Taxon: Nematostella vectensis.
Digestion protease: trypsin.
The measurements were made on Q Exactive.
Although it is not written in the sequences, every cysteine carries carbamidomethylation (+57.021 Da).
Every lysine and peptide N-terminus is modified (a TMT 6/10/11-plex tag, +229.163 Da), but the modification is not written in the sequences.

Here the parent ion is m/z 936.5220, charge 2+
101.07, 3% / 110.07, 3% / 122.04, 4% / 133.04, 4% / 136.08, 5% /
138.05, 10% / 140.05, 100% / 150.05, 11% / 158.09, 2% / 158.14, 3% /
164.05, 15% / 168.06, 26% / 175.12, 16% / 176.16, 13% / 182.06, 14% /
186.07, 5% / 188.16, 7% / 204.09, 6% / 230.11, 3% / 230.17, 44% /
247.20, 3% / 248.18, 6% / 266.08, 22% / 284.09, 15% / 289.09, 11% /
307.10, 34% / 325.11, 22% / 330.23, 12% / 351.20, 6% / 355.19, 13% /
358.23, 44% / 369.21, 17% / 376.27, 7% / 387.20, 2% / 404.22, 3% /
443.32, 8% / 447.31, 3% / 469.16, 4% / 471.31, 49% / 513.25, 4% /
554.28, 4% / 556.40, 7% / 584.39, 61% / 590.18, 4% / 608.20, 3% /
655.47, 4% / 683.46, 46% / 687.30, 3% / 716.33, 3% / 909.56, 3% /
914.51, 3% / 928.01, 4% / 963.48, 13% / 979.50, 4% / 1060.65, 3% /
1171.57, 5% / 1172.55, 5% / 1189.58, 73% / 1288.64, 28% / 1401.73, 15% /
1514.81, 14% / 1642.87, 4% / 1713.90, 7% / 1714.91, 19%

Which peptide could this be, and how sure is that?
{"QLIVPEGSSTQVTQR": "almost certain, 99%"}

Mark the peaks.
imm. Q: 101.07
y1-NH3: 158.09
y1: 175.12
internal TQ: 230.11
tag ion: 230.17
a1: 330.23
b1: 358.23
y3-NH3: 387.20
y3: 404.22
a2: 443.32
b2: 471.31
a3: 556.40
b3: 584.39
a4: 655.47
b4: 683.46
b6: 909.56
precursor-NH3^2: 928.01
y9: 963.48
y11-H2O: 1171.57
y11-NH3: 1172.55
y11: 1189.58
y12: 1288.64
y13: 1401.73
y14: 1514.81

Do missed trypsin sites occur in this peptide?
It has none.

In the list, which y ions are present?
y1, y3, y9, y11, y12, y13 and y14.

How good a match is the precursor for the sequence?
The theoretical m/z is 936.5230, which gives an error of -1.1 ppm.